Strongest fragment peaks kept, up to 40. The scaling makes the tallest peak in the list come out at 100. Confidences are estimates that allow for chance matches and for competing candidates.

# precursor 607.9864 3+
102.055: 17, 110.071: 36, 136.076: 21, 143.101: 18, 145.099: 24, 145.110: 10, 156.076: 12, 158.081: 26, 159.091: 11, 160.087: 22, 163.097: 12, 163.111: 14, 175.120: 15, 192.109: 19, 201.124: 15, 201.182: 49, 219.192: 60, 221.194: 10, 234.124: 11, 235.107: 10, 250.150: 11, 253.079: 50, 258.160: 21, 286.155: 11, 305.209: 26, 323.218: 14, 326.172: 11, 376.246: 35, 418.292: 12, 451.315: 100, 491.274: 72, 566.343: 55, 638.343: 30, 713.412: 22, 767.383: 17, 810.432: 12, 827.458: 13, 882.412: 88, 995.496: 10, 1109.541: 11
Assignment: [iTRAQ8plex]-ADFEDLNFDK[iTRAQ8plex]
Confidence: 99%
Explained intensity: 49% | Bond coverage: 9 of 9 | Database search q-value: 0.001 | From protein: Retinol dehydrogenase 14 (C7M84_014621, A0A423SSW6) | Organism: Penaeus vannamei | Neutral mass: 1820.937 Da | Order not shown by the fragments: none
Fragment matches: 102.055: immonium E, 305.209: whole tag, 376.246: b1, 451.315: y1, 491.274: b2, 566.343: y2, 638.343: b3, 713.412: y3, 767.383: b4, 810.432: y4-NH3, 827.458: y4, 882.412: b5, 995.496: b6, 1109.541: b7

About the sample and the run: Sampled organism(s): Penaeus vannamei. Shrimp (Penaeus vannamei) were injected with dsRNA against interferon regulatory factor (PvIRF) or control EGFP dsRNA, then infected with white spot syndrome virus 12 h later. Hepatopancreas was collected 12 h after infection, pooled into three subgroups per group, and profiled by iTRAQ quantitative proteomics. Digestion enzyme: trypsin. The peptides were measured on Q Exactive HF.